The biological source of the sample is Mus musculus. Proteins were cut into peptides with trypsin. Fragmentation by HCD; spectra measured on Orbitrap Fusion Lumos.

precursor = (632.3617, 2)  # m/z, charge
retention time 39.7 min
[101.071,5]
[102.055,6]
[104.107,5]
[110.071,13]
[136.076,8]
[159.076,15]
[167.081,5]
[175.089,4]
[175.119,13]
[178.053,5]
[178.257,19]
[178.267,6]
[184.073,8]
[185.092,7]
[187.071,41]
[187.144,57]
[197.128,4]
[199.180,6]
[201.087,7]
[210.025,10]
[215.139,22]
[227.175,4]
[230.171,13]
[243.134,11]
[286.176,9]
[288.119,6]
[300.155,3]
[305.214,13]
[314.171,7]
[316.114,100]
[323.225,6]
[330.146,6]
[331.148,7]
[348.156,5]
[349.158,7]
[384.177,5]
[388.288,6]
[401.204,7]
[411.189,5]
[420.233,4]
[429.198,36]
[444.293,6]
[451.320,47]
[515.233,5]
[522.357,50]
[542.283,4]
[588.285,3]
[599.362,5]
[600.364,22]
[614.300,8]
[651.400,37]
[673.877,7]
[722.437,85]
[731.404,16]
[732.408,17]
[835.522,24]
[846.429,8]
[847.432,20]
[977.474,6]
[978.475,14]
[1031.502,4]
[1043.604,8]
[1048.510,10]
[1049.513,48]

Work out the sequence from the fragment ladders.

Since the precursor at m/z 632.3617 has charge 2+, its neutral mass is 1262.709 Da.

y ladder as read from the C-terminus, with water plus a proton (19.018) as the base:
y1 451.320: +432.302 = K(+304.21)
y2 522.357: +71.037 = A
y3 651.400: +129.043 = E
y4 722.437: +71.037 = A
y5 835.522: +113.085 = L/I
From the final y ion to the full peptide (MH+): 428.19 = residues not identified by this step

With a proton (1.007) as the starting point, the b ladder from the N-terminus reads:
b 187.071: +186.064 = possibly W, or A + D, or E + G (order not shown)
b 316.114: +129.043 = E
b 429.198: +113.084 = L/I
b 542.283: +113.085 = L/I

Putting the steps together: [186.064]ELLAEAK[+304.2071]. This is not a full sequence. Each L may be isoleucine.

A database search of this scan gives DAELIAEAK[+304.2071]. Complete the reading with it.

186.064 = DA (calculated 186.064)
Peptide mass: 1262.704 Da (calculated).

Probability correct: 99%
Interpreted peaks: 102.055 [imm. E] | 159.076 [a2] | 187.071 [b2] | 199.180 [int. LI-CO] | 201.087 [int. AE] | 215.139 [int. EL-CO] | 227.175 [int. LI] | 243.134 [int. EL] | 288.119 [a3] | 305.214 [whole tag] | 314.171 [int. AEL] | 316.114 [b3] | 401.204 [a4] | 411.189 [b4-H2O] | 429.198 [b4] | 451.320 [y1] | 522.357 [y2] | 542.283 [b5] | 651.400 [y3] | 722.437 [y4] | 835.522 [y5]